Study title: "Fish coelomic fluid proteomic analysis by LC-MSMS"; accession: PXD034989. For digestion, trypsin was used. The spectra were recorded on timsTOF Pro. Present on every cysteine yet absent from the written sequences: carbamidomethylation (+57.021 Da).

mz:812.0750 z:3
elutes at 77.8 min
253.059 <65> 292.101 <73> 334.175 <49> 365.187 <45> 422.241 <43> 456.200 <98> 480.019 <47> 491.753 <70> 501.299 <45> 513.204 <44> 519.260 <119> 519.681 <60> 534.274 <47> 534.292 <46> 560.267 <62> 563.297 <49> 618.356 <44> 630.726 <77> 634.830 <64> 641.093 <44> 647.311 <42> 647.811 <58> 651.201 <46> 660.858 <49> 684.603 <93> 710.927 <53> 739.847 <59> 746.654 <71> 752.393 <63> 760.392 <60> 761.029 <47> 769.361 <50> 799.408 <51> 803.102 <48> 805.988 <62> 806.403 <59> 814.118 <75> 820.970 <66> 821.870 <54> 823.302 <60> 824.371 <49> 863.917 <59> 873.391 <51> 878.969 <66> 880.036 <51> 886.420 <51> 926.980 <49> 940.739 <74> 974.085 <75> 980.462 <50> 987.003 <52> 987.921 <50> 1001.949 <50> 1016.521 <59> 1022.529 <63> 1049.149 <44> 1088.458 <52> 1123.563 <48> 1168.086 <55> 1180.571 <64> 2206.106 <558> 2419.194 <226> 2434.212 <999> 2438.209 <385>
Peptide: EVYAVTHDIIPDKDWVMQFK, tentative, 60%
Observed mass: 2433.203 Da
Fragment ions:
253.059 <65>(unassigned) 292.101 <73>(unassigned) 334.175 <49>(unassigned) 365.187 <45>(unassigned) 422.241 <43>(y3) 456.200 <98>(unassigned) 480.019 <47>(unassigned) 491.753 <70>(unassigned) 501.299 <45>(unassigned) 513.204 <44>(unassigned) 519.260 <119>(unassigned) 519.681 <60>(unassigned) 534.274 <47>(unassigned) 534.292 <46>(unassigned) 560.267 <62>(unassigned) 563.297 <49>(unassigned) 618.356 <44>(unassigned) 630.726 <77>(unassigned) 634.830 <64>(unassigned) 641.093 <44>(unassigned) 647.311 <42>(y10++) 647.811 <58>(y10++ isotope) 651.201 <46>(unassigned) 660.858 <49>(unassigned) 684.603 <93>(unassigned) 710.927 <53>(unassigned) 739.847 <59>(unassigned) 746.654 <71>(unassigned) 752.393 <63>(unassigned) 760.392 <60>(y12++) 761.029 <47>(unassigned) 769.361 <50>(unassigned) 799.408 <51>(unassigned) 803.102 <48>(unassigned) 805.988 <62>(unassigned) 806.403 <59>(p-NH3+++) 814.118 <75>(unassigned) 820.970 <66>(unassigned) 821.870 <54>(unassigned) 823.302 <60>(unassigned) 824.371 <49>(unassigned) 863.917 <59>(unassigned) 873.391 <51>(unassigned) 878.969 <66>(unassigned) 880.036 <51>(unassigned) 886.420 <51>(unassigned) 926.980 <49>(unassigned) 940.739 <74>(unassigned) 974.085 <75>(unassigned) 980.462 <50>(unassigned) 987.003 <52>(unassigned) 987.921 <50>(unassigned) 1001.949 <50>(unassigned) 1016.521 <59>(unassigned) 1022.529 <63>(unassigned) 1049.149 <44>(unassigned) 1088.458 <52>(unassigned) 1123.563 <48>(b10-H2O) 1168.086 <55>(unassigned) 1180.571 <64>(unassigned) 2206.106 <558>(y18) 2419.194 <226>(unassigned) 2434.212 <999>(p) 2438.209 <385>(unassigned)